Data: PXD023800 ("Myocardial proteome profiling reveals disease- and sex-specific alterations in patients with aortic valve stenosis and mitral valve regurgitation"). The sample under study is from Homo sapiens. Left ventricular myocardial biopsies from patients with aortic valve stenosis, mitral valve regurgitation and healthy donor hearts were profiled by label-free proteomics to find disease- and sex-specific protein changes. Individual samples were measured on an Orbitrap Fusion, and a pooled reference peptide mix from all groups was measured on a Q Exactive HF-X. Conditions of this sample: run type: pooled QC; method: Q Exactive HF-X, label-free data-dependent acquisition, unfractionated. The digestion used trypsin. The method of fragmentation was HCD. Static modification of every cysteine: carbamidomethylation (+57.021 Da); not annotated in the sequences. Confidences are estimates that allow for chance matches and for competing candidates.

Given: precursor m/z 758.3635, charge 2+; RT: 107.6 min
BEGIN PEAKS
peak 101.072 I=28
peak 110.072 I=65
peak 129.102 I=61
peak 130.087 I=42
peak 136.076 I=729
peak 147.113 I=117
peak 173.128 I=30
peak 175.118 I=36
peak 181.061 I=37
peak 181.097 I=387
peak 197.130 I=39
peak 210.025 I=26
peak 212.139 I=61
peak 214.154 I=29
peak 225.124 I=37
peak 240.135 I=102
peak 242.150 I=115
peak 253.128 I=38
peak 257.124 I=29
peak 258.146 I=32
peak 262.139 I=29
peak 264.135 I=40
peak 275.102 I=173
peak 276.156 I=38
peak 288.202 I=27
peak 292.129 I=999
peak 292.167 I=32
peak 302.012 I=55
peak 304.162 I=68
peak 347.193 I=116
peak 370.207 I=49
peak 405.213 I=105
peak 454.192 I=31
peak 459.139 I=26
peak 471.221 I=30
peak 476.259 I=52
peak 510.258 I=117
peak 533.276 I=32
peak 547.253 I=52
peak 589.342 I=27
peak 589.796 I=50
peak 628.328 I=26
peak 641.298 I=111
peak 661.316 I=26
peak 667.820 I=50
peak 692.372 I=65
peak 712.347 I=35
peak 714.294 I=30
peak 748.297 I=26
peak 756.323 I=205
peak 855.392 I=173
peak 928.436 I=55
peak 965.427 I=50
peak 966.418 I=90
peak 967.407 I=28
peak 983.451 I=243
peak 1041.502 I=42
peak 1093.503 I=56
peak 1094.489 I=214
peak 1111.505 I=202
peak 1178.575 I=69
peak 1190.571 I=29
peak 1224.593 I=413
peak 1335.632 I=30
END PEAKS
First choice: YQIQQVDMYAEK
How sure: 99%
Molecular formula: C67H102N16O22S; Explained intensity: 73%; Stretches of unproven order: Y1-Q2
Explained peaks: 101.072 is Imm-Q; 129.102 is y1-H2O; 130.087 is y1-NH3; 136.076 is Imm-Y; 147.113 is y1; 214.154 is int(QI-CO); 242.150 is int(QI); 257.124 is int(QQ); 258.146 is y2-H2O; 264.135 is a2; 275.102 is b2-NH3; 276.156 is y2; 292.129 is b2; 347.193 is y3; 370.207 is int(QIQ); 405.213 is b3; 471.221 is int(QQVD); 510.258 is y4; 533.276 is b4; 547.253 is y9-H2O^2+; 641.298 is y5; 667.820 is y11-H2O^2+; 756.323 is y6; 855.392 is y7; 966.418 is y8-NH3; 983.451 is y8; 1093.503 is y9-H2O; 1094.489 is y9-NH3; 1111.505 is y9; 1224.593 is y10; 1335.632 is y11-NH3